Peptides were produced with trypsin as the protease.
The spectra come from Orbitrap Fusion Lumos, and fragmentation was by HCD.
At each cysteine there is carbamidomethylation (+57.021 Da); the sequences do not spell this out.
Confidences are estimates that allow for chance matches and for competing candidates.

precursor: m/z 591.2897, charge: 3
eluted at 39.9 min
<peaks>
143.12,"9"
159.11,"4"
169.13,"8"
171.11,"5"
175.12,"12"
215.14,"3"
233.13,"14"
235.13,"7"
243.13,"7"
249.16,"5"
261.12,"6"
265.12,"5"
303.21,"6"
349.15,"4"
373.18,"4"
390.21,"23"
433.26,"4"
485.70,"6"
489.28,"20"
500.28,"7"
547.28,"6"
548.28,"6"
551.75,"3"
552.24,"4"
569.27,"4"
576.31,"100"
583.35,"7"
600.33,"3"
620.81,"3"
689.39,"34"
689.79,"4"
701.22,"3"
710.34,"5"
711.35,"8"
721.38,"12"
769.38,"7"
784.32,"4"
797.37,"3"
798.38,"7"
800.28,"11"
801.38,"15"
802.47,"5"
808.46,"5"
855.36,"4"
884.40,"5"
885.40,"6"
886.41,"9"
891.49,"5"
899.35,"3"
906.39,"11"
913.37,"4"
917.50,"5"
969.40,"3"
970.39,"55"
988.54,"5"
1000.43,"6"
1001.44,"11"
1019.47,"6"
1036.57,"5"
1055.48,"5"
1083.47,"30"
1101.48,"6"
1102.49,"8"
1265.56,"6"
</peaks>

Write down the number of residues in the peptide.
Number of residues: 16.

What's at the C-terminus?
Arginine, written R.

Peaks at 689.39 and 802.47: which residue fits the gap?
The gap amounts to 113.08; the matching residue is leucine or isoleucine (L/I) at residue mass 113.08.

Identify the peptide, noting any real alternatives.
AVVM[Oxidation]DHDAN[Deamidated]IISVSQR, almost certain

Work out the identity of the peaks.
143.12,a2
171.11,b2
175.12,y1
373.18,y3-NH3
390.21,y3
485.70,b9(2+)
489.28,y4
576.31,y5
620.81,y11(2+)
689.39,y6
769.38,y14-CH4SO(2+)
784.32,b7
801.38,y14(2+)
802.47,y7
855.36,b8
906.39,b9-CH4SO
917.50,y8
970.39,b9
988.54,y9
1019.47,b10-CH4SO
1055.48,a10
1083.47,b10

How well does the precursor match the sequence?
The error is -5.5 ppm, given a calculated m/z of 591.2930.

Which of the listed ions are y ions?
y1, y3, y4, y5, y6, y7, y8, y9, y11 and y14.